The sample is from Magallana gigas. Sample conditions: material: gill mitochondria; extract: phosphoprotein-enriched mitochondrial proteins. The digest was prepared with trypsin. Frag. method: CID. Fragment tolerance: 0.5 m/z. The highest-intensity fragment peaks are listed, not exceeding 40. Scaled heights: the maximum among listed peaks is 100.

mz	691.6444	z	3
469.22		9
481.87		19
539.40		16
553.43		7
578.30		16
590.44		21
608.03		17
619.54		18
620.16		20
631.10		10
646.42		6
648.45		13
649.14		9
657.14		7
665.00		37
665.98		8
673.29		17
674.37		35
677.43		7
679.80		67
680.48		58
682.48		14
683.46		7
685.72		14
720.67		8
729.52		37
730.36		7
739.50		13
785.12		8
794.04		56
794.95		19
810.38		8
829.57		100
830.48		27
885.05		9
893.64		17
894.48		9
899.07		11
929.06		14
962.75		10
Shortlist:
1) ESAQAEENHDREVSTQSR: firm
Modified residues: none; Calculated mass: 2071.9155 Da; Matched intensity: 47%; Bonds covered: 11 of 17; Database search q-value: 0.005; From protein: Presenilin (A0A8W8IBT8); Residues: 44-61; Order not shown by the fragments: E1-S2, R11-E12, S14-R18
Explained peaks:
469.22 b5-H2O
481.87 y8 2+
539.40 y9 2+
553.43 y14 3+
578.30 y5
608.03 y10 2+
665.00 y11 2+
677.43 y6
685.72 prec-H2O 3+
729.52 y12 2+
739.50 b13-H2O 2+
794.04 y13 2+
829.57 y14 2+
893.64 y15 2+
929.06 y16 2+